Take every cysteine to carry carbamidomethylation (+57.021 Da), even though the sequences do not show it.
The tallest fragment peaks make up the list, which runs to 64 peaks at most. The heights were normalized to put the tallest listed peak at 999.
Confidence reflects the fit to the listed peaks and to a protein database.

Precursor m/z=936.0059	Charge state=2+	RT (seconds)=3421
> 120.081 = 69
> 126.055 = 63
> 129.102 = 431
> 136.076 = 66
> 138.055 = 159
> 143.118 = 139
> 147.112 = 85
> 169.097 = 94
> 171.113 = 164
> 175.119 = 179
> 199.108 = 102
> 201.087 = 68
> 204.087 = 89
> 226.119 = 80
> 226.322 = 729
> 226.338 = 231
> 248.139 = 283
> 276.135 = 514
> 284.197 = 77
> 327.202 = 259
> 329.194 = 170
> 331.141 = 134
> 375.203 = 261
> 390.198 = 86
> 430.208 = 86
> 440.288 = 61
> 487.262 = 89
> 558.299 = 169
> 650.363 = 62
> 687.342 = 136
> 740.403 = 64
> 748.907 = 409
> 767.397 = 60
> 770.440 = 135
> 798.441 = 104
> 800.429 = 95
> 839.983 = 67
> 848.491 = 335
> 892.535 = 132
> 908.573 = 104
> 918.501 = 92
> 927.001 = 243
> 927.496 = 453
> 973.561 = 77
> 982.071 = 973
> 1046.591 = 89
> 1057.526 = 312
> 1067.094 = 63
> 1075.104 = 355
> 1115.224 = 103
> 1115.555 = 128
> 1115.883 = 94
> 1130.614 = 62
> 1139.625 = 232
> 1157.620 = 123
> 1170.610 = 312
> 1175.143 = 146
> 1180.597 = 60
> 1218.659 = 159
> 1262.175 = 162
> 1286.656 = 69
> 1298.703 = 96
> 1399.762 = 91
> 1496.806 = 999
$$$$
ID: QFVPTKIEQIEAGTPGR
Estimated probability: 99%
Modifications: none; Molecular formula: C83H135N23O26; Precursor error: +1.3 ppm; Explained intensity: 46%; Bonds covered: 12 of 16; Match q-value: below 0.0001; From protein: Thioredoxin reductase 1, cytoplasmic (Txnrd1, O89049); Residues: 250-266; Taxon: Rattus norvegicus; Observed mass: 1869.997 Da
Labelled peaks: y14 at 1496.806, b2 at 276.135, p-NH3 2+ at 927.496, y14 2+ at 748.907, y11 at 1170.610, y10 at 1057.526, a2 at 248.139, b3 at 375.203, int PTK at 327.202, p-H2O 2+ at 927.001, y1 at 175.119, y3 at 329.194, y6 at 558.299, int PT-CO at 171.113, y7 at 687.342, y15 2+ at 798.441, int PT at 199.108, y12 at 1298.703, y8 at 800.429, y13 at 1399.762, y5 at 487.262, imm(F) at 120.081, int EA at 201.087, int PTKI at 440.288

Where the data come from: The sample derives from Rattus norvegicus. Digestion: trypsin. Mass spectrometer: Orbitrap Exploris 480.